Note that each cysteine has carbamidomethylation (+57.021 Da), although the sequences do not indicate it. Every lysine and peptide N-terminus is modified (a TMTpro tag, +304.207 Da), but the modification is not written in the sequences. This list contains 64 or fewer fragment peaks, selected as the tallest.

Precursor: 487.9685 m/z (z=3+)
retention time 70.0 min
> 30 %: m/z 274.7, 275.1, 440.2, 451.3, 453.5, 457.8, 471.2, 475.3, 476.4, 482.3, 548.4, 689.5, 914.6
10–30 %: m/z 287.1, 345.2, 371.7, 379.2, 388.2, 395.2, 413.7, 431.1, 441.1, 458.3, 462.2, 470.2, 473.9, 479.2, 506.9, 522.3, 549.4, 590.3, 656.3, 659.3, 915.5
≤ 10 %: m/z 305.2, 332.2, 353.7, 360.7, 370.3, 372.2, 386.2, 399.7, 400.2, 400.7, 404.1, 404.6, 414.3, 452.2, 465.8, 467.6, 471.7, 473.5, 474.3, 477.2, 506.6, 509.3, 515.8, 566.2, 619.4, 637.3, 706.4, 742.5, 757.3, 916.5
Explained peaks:
451.3  y1
548.4  y2
274.7  y2^2
360.7  y4^2
475.3  b2
742.5  b5
371.7  b5^2
400.2  b6^2
914.6  b7
457.8  b7^2
506.6  b8^2
482.3  precursor-H2O^3
452.2  y1 13C
549.4  y2 13C
Candidate sequences:
  GIPGLGDPK | 99%
PTMs: only the fixed ones
Monoisotopic mass: 1460.8848 Da
Backbone bonds with an ion: 5 of 8
From protein: Putative secreted protein (KY5_2989, A0A291Q938)
Protein's organism: Streptomyces formicae
Observed mass: 1460.884 Da

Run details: Organism of origin: Streptomyces formicae. For digestion, trypsin was used. How were the spectra acquired? On Orbitrap Eclipse, using CID. Fragments were measured at unit resolution, so match them within 0.5 m/z.